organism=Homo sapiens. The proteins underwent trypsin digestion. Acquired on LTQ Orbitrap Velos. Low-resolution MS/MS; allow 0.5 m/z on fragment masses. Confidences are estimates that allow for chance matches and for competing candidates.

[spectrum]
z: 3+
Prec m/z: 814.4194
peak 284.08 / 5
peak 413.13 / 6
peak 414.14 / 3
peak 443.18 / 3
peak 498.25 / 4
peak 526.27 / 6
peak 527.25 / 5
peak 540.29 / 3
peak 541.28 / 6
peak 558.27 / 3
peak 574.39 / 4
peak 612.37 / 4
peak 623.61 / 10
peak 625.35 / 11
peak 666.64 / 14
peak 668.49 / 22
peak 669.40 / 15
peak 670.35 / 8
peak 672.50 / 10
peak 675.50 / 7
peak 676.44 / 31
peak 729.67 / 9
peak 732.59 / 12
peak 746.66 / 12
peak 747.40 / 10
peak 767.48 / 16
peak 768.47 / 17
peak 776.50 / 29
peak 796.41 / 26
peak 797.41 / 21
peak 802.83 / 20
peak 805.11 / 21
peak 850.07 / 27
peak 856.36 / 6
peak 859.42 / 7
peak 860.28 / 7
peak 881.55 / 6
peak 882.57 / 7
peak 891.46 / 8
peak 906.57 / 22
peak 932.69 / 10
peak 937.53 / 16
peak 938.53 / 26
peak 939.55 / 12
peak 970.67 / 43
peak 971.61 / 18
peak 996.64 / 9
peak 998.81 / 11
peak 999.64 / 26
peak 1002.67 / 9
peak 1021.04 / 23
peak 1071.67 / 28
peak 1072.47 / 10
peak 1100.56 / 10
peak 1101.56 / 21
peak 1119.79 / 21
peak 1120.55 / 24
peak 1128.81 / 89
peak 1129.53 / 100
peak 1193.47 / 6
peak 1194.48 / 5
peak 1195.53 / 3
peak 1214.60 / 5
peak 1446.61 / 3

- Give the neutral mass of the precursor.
  A neutral mass of 2440.236 Da follows from (m/z − 1.00728) × 3.

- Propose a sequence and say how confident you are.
  AIDTTQLFSLPK[+8.0142]DFWEQEVR[+10.0083], 0.99

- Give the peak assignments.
  284.08 y_2; 413.13 y_3; 541.28 y_4; 612.37 b_6-H2O; 676.44 y_10^2; 767.48 y_12-H2O^2; 776.50 y_12^2; 850.07 y_13^2; 856.36 y_6; 906.57 y_14^2; 970.67 y_15^2; 1021.04 y_16^2; 1071.67 y_17^2; 1100.56 y_8-H2O; 1101.56 y_8-NH3; 1128.81 y_18^2 or b_19^2

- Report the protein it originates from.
  Phosphoenolpyruvate carboxykinase [GTP], mitochondrial (PCK2, Q16822), residues 589 to 608.

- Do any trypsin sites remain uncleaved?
  None were missed.

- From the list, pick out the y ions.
  y2, y3, y4, y6, y10, y12, y13, y14, y15, y16 and y17.

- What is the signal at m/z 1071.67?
  The ion y_17^2 gives the peak at m/z 1071.67; it corresponds to the last 17 residues (TTQLFSLPKDFWEQEVR), charge 2+.